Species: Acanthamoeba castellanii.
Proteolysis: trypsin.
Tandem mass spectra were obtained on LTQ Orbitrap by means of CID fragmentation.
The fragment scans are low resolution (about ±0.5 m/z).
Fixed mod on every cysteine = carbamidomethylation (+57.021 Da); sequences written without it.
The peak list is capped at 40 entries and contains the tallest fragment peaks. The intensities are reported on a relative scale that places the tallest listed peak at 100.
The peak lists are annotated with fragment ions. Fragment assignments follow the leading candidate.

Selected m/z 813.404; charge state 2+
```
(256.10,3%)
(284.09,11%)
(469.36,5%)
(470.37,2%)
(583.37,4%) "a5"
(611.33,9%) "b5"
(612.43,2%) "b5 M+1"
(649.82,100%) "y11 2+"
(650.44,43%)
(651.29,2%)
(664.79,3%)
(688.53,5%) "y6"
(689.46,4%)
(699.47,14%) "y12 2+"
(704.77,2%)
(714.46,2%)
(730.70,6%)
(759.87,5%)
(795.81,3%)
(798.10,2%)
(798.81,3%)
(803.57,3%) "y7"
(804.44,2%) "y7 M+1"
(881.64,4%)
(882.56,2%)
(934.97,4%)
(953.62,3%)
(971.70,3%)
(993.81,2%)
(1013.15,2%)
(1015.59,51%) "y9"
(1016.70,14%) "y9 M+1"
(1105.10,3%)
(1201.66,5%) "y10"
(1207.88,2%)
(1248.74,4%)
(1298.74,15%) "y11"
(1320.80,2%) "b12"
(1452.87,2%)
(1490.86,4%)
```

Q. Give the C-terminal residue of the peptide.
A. It is arginine (R).

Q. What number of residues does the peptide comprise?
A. A total of 14 residues.

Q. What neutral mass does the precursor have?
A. The m/z less the proton mass (1.00728), all multiplied by 2, is 1624.793 Da.

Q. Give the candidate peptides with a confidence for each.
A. IDVPWPDDPTAIMR
Confidence in the match: 99%
Alternative assignments: n/a

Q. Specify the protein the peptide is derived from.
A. linoleate 8R-lipoxygenase (ACA1_097600, L8GJT1), residues 382 to 395.